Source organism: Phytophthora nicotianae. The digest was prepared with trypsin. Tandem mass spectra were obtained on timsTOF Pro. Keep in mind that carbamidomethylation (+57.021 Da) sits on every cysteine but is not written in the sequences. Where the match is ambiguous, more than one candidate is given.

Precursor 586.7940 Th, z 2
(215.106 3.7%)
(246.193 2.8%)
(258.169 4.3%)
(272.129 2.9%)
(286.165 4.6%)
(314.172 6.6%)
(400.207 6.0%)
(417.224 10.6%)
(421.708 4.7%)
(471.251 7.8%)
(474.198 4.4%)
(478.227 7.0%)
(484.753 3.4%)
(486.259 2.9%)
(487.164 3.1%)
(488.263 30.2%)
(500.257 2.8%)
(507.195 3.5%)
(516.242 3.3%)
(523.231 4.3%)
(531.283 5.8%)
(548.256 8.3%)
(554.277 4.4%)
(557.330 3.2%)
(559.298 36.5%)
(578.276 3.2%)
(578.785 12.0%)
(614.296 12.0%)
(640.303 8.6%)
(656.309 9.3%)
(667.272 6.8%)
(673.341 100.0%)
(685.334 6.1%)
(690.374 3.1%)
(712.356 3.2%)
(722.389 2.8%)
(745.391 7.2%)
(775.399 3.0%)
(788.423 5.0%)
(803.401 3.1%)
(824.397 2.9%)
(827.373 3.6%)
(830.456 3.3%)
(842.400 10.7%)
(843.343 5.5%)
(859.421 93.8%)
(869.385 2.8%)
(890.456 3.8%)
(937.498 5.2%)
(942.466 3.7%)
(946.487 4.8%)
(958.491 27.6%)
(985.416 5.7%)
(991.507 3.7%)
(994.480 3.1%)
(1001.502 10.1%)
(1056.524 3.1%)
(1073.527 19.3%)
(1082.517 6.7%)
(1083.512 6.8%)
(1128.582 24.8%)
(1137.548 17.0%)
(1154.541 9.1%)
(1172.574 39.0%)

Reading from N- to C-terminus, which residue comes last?
Arginine, i.e. R.

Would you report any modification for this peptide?
Modifications to report: none.

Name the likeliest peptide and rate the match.
#1 VDVWNAANQR [99%]

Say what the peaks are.
215.106  b2
314.172  b3
417.224  y3
488.263  y4
500.257  b4
559.298  y5
578.276  parent-NH3 2+
614.296  b5
656.309  y6-NH3
673.341  y6
685.334  b6
842.400  y7-NH3
859.421  y7
958.491  y8
1073.527  y9

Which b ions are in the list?
b2, b3, b4, b5 and b6.

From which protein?
PDZ domain-containing protein (L917_08245, W2L8H7), residues 353 to 362; the same sequence is also encoded elsewhere (other genes: 5).

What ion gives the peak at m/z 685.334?
The m/z 685.334 peak is b6, meaning the first 6 residues (VDVWNA), charge 1+.